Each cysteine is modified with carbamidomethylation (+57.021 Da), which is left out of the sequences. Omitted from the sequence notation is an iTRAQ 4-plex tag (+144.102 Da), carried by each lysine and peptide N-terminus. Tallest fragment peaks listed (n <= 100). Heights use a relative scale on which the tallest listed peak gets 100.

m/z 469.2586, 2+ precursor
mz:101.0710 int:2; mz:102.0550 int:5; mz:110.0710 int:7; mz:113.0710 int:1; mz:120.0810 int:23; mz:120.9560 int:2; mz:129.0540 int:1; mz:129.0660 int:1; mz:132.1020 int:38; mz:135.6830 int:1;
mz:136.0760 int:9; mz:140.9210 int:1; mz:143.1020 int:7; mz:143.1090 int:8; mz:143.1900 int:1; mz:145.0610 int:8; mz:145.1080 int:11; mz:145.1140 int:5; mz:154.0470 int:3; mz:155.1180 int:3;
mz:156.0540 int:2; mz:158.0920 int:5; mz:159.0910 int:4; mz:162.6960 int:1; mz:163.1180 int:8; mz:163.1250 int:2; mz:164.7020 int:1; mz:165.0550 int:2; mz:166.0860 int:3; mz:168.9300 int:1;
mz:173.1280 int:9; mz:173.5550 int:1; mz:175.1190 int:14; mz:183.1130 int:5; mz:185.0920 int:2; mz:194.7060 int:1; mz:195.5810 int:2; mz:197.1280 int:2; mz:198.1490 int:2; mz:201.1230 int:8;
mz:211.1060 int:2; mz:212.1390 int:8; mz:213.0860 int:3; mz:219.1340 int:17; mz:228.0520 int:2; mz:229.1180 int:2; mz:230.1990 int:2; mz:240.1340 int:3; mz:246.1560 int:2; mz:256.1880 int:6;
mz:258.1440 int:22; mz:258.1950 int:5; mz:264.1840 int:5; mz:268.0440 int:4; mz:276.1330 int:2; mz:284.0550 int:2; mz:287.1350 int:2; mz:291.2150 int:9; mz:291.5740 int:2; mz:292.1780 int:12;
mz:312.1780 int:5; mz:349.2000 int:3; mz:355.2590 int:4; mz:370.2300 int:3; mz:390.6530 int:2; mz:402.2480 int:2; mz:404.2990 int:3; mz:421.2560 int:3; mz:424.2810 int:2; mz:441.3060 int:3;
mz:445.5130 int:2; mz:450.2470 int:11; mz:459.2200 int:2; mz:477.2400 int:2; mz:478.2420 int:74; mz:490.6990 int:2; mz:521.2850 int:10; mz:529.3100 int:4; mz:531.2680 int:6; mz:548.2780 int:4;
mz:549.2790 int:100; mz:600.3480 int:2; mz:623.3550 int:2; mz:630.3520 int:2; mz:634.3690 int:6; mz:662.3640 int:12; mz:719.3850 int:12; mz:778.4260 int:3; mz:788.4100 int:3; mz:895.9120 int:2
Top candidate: FGEALGSL (near certain, 99%)
Chemical formula: C40[13C]3H68N9[15N]O13; Matched intensity: 63%; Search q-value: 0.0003
Fragment assignments:
  102.0550 imm. E
  120.0810 imm. F
  132.1020 y1
  145.0610 int. GS
  145.1080 tag ion
  201.1230 y2-H2O
  219.1340 y2
  258.1440 y3-H2O
  264.1840 a1
  292.1780 b1
  349.2000 b2
  450.2470 a3
  478.2420 b3
  521.2850 a4
  531.2680 b4-H2O
  549.2790 b4
  634.3690 a5
  662.3640 b5
  719.3850 b6
  788.4100 b7-H2O

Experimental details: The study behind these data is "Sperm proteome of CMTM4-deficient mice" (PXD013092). Organism: Mus musculus. Recorded for this sample: material: sperm; itraq mix: Cmtm4 knockout and wild type. Digestion protease: trypsin. The mass spectrometer was Q Exactive.